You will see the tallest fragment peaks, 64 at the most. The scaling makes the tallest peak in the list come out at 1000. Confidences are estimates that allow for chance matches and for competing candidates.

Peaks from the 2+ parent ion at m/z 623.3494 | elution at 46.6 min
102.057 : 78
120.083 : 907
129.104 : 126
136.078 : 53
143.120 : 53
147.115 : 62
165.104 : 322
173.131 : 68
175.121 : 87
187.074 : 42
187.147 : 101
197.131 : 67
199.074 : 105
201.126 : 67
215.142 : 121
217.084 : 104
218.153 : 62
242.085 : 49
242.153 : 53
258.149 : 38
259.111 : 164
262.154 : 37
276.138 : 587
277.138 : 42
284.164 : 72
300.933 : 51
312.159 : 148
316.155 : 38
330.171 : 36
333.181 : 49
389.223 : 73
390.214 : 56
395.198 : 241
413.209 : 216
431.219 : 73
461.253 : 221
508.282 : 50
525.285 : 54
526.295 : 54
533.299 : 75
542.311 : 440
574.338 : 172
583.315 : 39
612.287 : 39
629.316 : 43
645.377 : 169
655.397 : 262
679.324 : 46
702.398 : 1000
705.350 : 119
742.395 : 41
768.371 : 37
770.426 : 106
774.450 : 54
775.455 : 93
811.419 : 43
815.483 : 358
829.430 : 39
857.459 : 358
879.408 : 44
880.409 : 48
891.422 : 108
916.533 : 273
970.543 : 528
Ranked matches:
  ESLTLGAIAQSR - 0.99
Modified residues: none
Formula: C52H92N16O19
Monoisotopic mass: 1244.6725 Da
Precursor mass error: +9.5 ppm
Explained intensity: 35%
Cleavages seen: 10 of 11
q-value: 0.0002
Protein match: Small ribosomal subunit biogenesis GTPase RsgA (rsgA, A0A9Q3SWS1)
Observed mass: 1244.684 Da
Residues whose order the peaks leave open: E1-S2
Fragment assignments: 102.057 is a1+; 175.121 is y1+; 199.074 is b2-H2O+; 217.084 is b2+; 242.153 is LGA internal; 262.154 is y2+; 312.159 is b3-H2O+; 330.171 is b3+; 390.214 is y3+; 413.209 is b4-H2O+; 431.219 is b4+; 461.253 is y4+; 526.295 is b5-H2O+; 574.338 is y5+; 583.315 is b6-H2O+; 645.377 is y6+; 702.398 is y7+; 815.483 is y8+; 916.533 is y9+
Another precursor seems to contribute: KAWENLSFGEGDTVDAK [z=3] - 147.115 is y1+; 218.153 is y2+; 333.181 is y3+; 533.299 is y5+; 629.316 is b5+; 705.350 is y7+; 742.395 is b6+; 829.430 is b7+; 891.422 is y9+

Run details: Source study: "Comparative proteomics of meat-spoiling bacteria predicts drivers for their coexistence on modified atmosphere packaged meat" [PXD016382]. Recorded for this sample: material: bacterial cells; medium: meat simulation medium; time: exponential growth phase. Protease for the digest: trypsin. MS2 spectra: HCD, acquired on Q Exactive HF-X.